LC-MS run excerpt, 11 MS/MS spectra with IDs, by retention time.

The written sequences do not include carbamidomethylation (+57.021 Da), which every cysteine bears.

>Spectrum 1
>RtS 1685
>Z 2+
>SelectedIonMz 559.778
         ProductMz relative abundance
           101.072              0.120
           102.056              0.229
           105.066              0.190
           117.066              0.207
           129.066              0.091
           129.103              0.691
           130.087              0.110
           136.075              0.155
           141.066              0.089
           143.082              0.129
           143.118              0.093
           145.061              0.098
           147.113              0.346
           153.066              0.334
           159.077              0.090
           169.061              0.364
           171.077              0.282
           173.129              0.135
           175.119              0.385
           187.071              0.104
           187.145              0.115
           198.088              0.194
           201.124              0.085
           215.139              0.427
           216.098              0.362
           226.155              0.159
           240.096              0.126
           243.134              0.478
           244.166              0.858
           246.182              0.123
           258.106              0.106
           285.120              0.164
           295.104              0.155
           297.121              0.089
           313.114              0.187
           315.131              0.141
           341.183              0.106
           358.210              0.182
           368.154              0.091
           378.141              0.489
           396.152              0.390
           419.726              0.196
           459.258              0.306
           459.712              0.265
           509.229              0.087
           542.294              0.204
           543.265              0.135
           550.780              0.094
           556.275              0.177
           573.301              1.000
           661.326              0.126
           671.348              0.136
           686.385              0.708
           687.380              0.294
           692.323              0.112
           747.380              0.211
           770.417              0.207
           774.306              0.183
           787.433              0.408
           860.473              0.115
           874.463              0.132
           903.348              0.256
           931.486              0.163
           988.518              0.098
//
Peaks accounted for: [(147.113, "y1"), (244.166, "y2"), (358.210, "y3"), (459.258, "y4"), (573.301, "y5"), (686.385, "y6"), (787.433, "y7"), (874.463, "y8"), (931.486, "y9"), (187.071, "b2"), (129.103, "y1-H2O"), (130.087, "y1-NH3"), (226.155, "y2-H2O"), (341.183, "y3-NH3"), (556.275, "y5-NH3"), (169.061, "b2-H2O"), (313.114, "b4-H2O"), (102.056, "a1"), (159.077, "a2"), (216.098, "a3"), (117.066, "internal GS-CO"), (145.061, "internal GS"), (187.145, "internal TL-CO"), (215.139, "internal TL")]
Best candidate: EGGSTLNTNPK as its M+1 isotope (prob. 0.99)
PTMs: none
Calculated mass: 1116.5411 Da
Bonds covered: 9 of 10
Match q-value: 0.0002
Species: Gallus gallus

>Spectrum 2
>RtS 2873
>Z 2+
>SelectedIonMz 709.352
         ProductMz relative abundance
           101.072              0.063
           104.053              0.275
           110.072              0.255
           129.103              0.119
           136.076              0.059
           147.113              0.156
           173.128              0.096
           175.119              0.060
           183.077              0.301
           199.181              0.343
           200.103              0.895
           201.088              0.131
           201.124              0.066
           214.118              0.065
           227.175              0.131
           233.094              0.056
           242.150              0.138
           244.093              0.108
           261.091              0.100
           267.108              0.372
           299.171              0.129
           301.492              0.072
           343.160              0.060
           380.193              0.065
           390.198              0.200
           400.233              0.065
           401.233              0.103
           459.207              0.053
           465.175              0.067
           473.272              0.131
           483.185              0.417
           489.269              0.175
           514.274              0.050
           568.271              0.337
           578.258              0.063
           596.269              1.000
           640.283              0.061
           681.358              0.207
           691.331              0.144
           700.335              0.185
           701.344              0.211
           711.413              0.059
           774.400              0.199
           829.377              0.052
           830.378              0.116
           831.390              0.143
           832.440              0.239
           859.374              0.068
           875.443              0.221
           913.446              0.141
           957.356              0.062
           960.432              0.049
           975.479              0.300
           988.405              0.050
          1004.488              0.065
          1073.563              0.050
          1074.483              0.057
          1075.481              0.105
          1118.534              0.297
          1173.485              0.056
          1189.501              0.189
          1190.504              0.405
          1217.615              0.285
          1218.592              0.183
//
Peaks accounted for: [(147.113, "y1"), (390.198, "y3"), (489.269, "y4"), (774.400, "y7"), (875.443, "y8"), (1004.488, "y9"), (1118.534, "y10"), (1217.615, "y11"), (200.103, "b2"), (299.171, "b3"), (700.335, "b7"), (829.377, "b8"), (129.103, "y1-H2O"), (183.077, "b2-NH3"), (343.160, "internal VNE"), (101.072, "imm(Q)"), (701.344, "b7 13C"), (830.378, "b8 13C")]
Best candidate: AQVNETGEVVNEK as its M+1 isotope (prob. 0.99)
PTMs: none
Calculated mass: 1415.6892 Da
Bonds covered: 10 of 12
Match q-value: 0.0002
Species: Gallus gallus

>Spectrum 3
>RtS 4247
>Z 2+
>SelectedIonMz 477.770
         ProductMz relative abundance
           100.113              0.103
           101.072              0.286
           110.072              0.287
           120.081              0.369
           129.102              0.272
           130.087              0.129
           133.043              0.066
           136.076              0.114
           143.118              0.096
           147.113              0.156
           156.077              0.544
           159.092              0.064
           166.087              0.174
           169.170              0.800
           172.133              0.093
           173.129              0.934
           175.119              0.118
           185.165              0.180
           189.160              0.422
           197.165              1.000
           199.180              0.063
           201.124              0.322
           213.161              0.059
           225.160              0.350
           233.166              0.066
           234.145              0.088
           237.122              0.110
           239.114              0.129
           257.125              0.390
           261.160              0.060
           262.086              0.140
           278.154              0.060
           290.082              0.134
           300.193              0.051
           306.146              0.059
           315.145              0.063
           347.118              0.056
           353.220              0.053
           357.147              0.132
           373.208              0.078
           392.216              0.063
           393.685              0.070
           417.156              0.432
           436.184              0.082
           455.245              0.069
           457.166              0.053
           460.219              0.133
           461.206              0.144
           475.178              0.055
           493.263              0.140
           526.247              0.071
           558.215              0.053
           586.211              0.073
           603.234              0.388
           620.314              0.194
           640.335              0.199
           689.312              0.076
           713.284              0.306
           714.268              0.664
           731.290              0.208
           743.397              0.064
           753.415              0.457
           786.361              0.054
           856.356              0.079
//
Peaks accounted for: [(147.113, "y1"), (234.145, "y2"), (392.216, "y4"), (493.263, "y5"), (640.335, "y6"), (753.415, "y7"), (201.124, "b2"), (129.102, "y1-H2O"), (130.087, "y1-NH3"), (173.129, "a2"), (120.081, "imm(F)")]
Best candidate: TVLFTSASK as its M+1 isotope (prob. 0.99)
PTMs: none
Calculated mass: 952.5229 Da
Bonds covered: 6 of 8
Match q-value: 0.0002

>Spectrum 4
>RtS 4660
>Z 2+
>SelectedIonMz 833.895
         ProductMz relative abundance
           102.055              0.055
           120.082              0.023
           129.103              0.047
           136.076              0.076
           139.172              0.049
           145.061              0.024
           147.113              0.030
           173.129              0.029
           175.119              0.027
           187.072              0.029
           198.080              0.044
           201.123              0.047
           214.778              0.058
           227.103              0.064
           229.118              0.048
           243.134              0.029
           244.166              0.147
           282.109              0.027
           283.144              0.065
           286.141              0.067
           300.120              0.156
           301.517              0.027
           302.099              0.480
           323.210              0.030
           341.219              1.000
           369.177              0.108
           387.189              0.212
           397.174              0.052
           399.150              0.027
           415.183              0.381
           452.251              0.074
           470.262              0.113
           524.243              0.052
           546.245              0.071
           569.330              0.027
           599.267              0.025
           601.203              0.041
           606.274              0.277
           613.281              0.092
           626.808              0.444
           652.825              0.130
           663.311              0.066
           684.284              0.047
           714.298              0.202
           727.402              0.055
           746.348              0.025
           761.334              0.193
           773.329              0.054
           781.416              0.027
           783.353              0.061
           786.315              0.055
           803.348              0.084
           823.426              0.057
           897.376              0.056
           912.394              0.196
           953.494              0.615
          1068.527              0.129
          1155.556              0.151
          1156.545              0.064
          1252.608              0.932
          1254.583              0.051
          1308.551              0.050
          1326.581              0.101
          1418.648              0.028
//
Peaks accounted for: [(147.113, "y1"), (244.166, "y2"), (341.219, "y3"), (470.262, "y4"), (569.330, "y5"), (727.402, "y7"), (953.494, "y9"), (1068.527, "y10"), (1155.556, "y11"), (1252.608, "y12"), (626.808, "y12²⁺"), (229.118, "b2"), (286.141, "b3"), (415.183, "b4"), (599.267, "b6"), (714.298, "b7"), (1326.581, "b13"), (129.103, "y1-H2O"), (323.210, "y3-H2O"), (452.251, "y4-H2O"), (397.174, "b4-H2O"), (1308.551, "b13-H2O"), (201.123, "a2"), (387.189, "a4"), (187.072, "internal GE"), (227.103, "internal EP"), (282.109, "internal PSD-H2O"), (300.120, "internal PSD"), (302.099, "internal N(deam)GE"), (399.150, "internal N(deam)GEP"), (613.281, "internal PESAVE"), (102.055, "imm(E)")]
Best candidate: LN(deam)GEPSDPESAVEPPK (prob. 0.99)
PTMs: deamidation on N2
Calculated mass: 1665.7734 Da
Bonds covered: 12 of 15
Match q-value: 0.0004

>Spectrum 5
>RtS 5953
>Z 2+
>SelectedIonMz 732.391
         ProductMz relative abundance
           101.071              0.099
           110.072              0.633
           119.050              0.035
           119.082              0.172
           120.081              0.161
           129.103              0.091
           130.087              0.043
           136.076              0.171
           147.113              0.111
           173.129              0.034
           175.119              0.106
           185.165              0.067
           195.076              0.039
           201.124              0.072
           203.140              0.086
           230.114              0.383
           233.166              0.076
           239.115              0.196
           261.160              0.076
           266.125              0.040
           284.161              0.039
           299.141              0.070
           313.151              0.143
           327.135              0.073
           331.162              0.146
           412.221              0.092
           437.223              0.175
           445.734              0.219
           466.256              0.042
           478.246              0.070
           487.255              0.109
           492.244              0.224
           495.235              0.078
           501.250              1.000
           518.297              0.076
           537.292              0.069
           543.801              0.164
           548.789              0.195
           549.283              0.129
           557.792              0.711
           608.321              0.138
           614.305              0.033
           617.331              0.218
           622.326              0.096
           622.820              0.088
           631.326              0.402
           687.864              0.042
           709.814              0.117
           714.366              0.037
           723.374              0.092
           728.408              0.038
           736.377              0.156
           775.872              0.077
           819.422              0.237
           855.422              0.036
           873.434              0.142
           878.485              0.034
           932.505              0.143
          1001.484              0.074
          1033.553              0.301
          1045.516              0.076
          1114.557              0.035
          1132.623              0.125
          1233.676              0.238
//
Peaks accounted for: [(147.113, "y1"), (518.297, "y5"), (819.422, "y8"), (932.505, "y9"), (1033.553, "y10"), (1132.623, "y11"), (1233.676, "y12"), (230.114, "b2"), (331.162, "b3"), (129.103, "y1-H2O"), (130.087, "y1-NH3"), (313.151, "b3-H2O"), (412.221, "b4-H2O"), (714.366, "b7-NH3"), (723.374, "precursor-NH3²⁺"), (101.071, "imm(Q)")]
Best candidate: TQTVTISDVSNAVK as its M+1 isotope (prob. 0.99)
PTMs: none
Calculated mass: 1461.7675 Da
Bonds covered: 7 of 13
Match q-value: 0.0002
Species: Gallus gallus

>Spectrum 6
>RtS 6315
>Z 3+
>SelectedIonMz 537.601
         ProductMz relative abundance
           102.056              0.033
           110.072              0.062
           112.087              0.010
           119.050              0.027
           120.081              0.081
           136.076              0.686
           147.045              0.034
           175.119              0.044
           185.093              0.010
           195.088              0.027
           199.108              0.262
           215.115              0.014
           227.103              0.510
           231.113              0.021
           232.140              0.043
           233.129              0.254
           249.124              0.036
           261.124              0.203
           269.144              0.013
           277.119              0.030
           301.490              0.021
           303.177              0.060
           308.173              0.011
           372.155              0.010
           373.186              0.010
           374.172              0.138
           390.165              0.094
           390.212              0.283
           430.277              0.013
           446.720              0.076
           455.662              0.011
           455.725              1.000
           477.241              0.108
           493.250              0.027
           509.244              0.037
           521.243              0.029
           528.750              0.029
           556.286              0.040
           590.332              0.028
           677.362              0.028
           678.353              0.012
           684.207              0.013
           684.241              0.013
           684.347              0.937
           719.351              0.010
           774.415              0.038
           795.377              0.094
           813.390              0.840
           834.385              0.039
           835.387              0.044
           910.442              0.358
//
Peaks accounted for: [(175.119, "y1"), (232.140, "y2"), (477.241, "y5"), (590.332, "y6"), (677.362, "y7"), (774.415, "y8"), (195.088, "b2"), (308.173, "b3"), (556.286, "b5"), (719.351, "b6"), (834.385, "b7"), (215.115, "y2-NH3"), (110.072, "imm(H)"), (112.087, "imm(R-NH3)"), (120.081, "imm(F)"), (136.076, "imm(Y)"), (835.387, "b7 13C")]
Best candidate: HGITFYDPSLGTSGR as its M+3 isotope (prob. 0.98)
PTMs: none
Calculated mass: 1606.7740 Da
Bonds covered: 10 of 14
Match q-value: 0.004
Species: Gallus gallus

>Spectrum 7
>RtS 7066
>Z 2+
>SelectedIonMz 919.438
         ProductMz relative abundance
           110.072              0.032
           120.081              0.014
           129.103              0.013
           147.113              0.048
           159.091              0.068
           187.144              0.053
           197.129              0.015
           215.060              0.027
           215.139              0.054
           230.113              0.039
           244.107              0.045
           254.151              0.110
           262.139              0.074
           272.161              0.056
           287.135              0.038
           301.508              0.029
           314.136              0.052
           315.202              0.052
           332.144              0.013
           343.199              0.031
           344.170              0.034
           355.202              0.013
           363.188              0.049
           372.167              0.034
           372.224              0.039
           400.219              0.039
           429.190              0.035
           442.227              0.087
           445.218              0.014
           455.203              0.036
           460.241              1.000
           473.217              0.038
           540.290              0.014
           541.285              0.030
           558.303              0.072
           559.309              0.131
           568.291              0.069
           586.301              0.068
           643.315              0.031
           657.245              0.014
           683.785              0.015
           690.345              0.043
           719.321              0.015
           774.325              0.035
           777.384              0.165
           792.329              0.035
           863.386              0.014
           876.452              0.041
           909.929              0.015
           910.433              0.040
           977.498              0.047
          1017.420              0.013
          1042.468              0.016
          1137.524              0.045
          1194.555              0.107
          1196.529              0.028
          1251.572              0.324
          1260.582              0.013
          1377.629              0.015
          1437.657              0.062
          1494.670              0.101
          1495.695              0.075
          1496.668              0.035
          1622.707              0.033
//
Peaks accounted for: [(147.113, "y1"), (262.139, "y2"), (363.188, "y3"), (460.241, "y4"), (559.309, "y5"), (690.345, "y6"), (777.384, "y7"), (876.452, "y8"), (977.498, "y9"), (1137.524, "y10"), (1194.555, "y11"), (1251.572, "y12"), (1437.657, "y13"), (719.321, "y13²⁺"), (1494.670, "y14"), (215.139, "b2"), (272.161, "b3"), (343.199, "b4"), (400.219, "b5"), (586.301, "b6"), (643.315, "b7"), (1377.629, "b14"), (129.103, "y1-H2O"), (442.227, "y4-H2O"), (197.129, "b2-H2O"), (254.151, "b3-H2O"), (568.291, "b6-H2O"), (1042.468, "b11-H2O"), (187.144, "a2"), (315.202, "a4"), (372.224, "a5"), (558.303, "a6"), (909.929, "precursor-H2O²⁺"), (910.433, "precursor-NH3²⁺"), (230.113, "internal TGA"), (244.107, "internal GW"), (287.135, "internal TGAG"), (314.136, "internal PTD"), (372.167, "internal GAGW"), (159.091, "imm(W)")]
Best candidate: LTGAGWGGCTVSMVPTDK as its M+1 isotope (prob. 0.99)
PTMs: only the fixed ones
Calculated mass: 1835.8546 Da
Bonds covered: 16 of 17
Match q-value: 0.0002

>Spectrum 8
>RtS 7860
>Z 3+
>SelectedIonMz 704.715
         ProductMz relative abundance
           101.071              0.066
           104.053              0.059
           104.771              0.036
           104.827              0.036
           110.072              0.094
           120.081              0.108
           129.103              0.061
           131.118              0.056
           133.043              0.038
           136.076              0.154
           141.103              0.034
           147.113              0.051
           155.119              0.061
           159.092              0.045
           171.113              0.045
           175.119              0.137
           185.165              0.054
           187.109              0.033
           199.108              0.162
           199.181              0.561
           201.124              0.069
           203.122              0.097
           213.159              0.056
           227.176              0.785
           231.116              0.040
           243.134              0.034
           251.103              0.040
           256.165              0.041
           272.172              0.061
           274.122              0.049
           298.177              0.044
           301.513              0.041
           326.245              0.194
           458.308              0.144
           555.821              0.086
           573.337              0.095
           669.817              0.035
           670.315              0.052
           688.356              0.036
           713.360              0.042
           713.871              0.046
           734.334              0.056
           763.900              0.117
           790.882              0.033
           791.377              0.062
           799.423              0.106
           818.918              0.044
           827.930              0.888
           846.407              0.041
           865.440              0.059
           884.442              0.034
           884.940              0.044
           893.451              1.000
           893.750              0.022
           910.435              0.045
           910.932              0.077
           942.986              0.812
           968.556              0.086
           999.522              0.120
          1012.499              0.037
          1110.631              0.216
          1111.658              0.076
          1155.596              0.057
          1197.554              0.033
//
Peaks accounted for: [(175.119, "y1"), (458.308, "y4"), (573.337, "y5"), (1155.596, "y10"), (763.900, "y13²⁺"), (799.423, "y14²⁺"), (827.930, "y15²⁺"), (893.451, "y16²⁺"), (942.986, "y17²⁺"), (999.522, "y18²⁺"), (227.176, "b2"), (326.245, "b3"), (884.442, "y16-H2O²⁺"), (884.940, "y16-NH3²⁺"), (199.181, "a2"), (171.113, "internal AV"), (185.165, "internal LV-CO"), (203.122, "internal VM-CO"), (213.159, "internal LV"), (231.116, "internal VM"), (243.134, "internal EL"), (101.071, "imm(Q)"), (104.053, "imm(M)")]
Best candidate: ILVMGATNRPQELDDAVLR as its M+1 isotope (prob. 0.99)
PTMs: none
Calculated mass: 2110.1205 Da
Bonds covered: 10 of 18
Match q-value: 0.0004
Species: Gallus gallus

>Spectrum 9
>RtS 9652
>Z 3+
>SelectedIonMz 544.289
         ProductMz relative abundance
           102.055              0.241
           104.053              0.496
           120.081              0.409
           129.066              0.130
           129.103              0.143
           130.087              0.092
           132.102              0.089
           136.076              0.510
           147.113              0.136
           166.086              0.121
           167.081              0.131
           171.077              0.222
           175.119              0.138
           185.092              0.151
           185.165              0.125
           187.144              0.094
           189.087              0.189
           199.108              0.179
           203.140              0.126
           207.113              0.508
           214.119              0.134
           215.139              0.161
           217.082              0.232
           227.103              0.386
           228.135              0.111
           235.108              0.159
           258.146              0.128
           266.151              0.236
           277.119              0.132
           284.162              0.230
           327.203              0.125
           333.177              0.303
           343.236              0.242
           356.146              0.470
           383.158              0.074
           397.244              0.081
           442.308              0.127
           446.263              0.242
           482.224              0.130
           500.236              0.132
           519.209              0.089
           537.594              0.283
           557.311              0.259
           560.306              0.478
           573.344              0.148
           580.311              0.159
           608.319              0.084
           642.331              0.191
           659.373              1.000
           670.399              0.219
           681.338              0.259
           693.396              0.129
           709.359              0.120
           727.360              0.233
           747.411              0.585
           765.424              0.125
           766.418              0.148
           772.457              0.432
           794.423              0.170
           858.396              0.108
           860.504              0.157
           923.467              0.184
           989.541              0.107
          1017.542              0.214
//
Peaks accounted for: [(147.113, "y1"), (333.177, "y3"), (446.263, "y4"), (560.306, "y5"), (659.373, "y6"), (772.457, "y7"), (1017.542, "y10"), (217.082, "b2"), (500.236, "b5"), (727.360, "b8"), (858.396, "b9"), (129.103, "y1-H2O"), (130.087, "y1-NH3"), (258.146, "y2-H2O"), (383.158, "b4-H2O"), (482.224, "b5-H2O"), (709.359, "b8-H2O"), (189.087, "a2"), (228.135, "internal LGG"), (266.151, "internal PSV-H2O"), (284.162, "internal PSV"), (327.203, "internal IVN"), (397.244, "internal PSVL"), (102.055, "imm(E)"), (104.053, "imm(M)")]
Best candidate: TDPSVLGGMIVNIGEK as its M+1 isotope (prob. 0.99)
PTMs: none
Calculated mass: 1628.8444 Da
Bonds covered: 10 of 15
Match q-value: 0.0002
Species: Gallus gallus

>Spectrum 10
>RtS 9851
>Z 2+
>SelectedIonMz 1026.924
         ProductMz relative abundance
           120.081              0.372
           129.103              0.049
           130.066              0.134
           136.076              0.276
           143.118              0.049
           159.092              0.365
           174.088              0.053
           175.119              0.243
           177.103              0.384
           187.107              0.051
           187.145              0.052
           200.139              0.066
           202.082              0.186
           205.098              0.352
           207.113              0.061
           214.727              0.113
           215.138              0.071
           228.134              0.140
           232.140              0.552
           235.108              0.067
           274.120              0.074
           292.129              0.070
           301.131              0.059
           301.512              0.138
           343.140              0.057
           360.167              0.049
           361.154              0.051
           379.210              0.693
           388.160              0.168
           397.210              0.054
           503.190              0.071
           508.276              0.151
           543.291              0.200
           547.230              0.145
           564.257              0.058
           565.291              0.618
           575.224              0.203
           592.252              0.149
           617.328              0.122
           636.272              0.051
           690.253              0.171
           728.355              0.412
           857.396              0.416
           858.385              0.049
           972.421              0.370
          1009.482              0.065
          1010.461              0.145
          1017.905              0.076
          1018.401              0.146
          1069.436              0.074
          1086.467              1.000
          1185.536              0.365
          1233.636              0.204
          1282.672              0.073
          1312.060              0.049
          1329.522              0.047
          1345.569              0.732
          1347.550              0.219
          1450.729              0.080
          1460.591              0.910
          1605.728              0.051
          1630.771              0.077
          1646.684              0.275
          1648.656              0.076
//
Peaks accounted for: [(175.119, "y1"), (232.140, "y2"), (379.210, "y3"), (565.291, "y4"), (728.355, "y5"), (857.396, "y6"), (972.421, "y7"), (1086.467, "y8"), (1185.536, "y9"), (1345.569, "y10"), (1460.591, "y11"), (1646.684, "y12"), (205.098, "b2"), (292.129, "b3"), (592.252, "b5"), (1069.436, "y8-NH3"), (274.120, "b3-H2O"), (388.160, "b4-H2O"), (575.224, "b5-NH3"), (690.253, "b6-NH3"), (177.103, "a2"), (564.257, "a5"), (1017.905, "precursor-NH3²⁺"), (174.088, "internal SN-CO"), (202.082, "internal SN"), (207.113, "internal FS-CO"), (235.108, "internal FS"), (301.131, "internal NW"), (503.190, "internal SNWD"), (120.081, "imm(F)"), (136.076, "imm(Y)"), (159.092, "imm(W)"), (1018.401, "precursor-NH3²⁺ 13C")]
Best candidate: GFSNWDCVNDEYWFGR as its M+1 isotope (prob. 0.99)
PTMs: only the fixed ones
Calculated mass: 2050.8268 Da
Bonds covered: 14 of 15
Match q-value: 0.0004
Species: Gallus gallus

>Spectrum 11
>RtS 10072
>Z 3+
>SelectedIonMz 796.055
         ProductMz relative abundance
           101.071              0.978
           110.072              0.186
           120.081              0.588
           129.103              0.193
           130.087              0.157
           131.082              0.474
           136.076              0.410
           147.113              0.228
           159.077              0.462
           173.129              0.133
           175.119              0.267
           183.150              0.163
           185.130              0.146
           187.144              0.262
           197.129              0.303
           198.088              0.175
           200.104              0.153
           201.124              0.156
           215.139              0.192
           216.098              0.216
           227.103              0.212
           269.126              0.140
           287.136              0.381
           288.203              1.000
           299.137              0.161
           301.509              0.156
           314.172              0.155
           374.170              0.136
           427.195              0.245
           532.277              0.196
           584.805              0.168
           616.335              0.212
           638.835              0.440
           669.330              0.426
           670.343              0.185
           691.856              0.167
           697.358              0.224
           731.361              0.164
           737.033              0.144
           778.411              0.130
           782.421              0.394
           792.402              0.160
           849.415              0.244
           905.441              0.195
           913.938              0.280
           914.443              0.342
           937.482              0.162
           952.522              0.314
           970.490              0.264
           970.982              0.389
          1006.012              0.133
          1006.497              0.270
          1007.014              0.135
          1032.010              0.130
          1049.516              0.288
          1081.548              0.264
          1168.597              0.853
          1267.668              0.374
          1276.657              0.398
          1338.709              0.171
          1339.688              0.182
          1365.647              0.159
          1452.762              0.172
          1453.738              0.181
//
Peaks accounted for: [(175.119, "y1"), (288.203, "y2"), (532.277, "y4"), (669.330, "y5"), (782.421, "y6"), (952.522, "y8"), (1081.548, "y9"), (1168.597, "y10"), (584.805, "y10²⁺"), (1267.668, "y11"), (1338.709, "y12"), (1452.762, "y13"), (792.402, "y14²⁺"), (849.415, "y15²⁺"), (913.938, "y16²⁺"), (970.490, "y17²⁺"), (1006.012, "y18²⁺"), (1049.516, "y19²⁺"), (159.077, "b2"), (287.136, "b3"), (374.170, "b4"), (905.441, "y16-NH3²⁺"), (269.126, "b3-H2O"), (427.195, "b5-H2O"), (131.082, "a2"), (185.130, "internal AL"), (198.088, "internal QS-H2O"), (200.104, "internal AQ"), (216.098, "internal QS"), (314.172, "internal ALE"), (101.071, "imm(Q)"), (110.072, "imm(H)"), (914.443, "y16²⁺ 13C")]
Best candidate: SAQSALENMNAVSEGILHEDLR as its M+2 isotope (prob. 0.99)
PTMs: none
Calculated mass: 2383.1438 Da
Bonds covered: 18 of 21
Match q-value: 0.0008

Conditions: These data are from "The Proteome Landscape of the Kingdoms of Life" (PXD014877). Sample details: organism: Gallus gallus; fraction: high-pH fraction 7. Protease: trypsin. The measurements used Q Exactive as the mass spectrometer and HCD for fragmentation.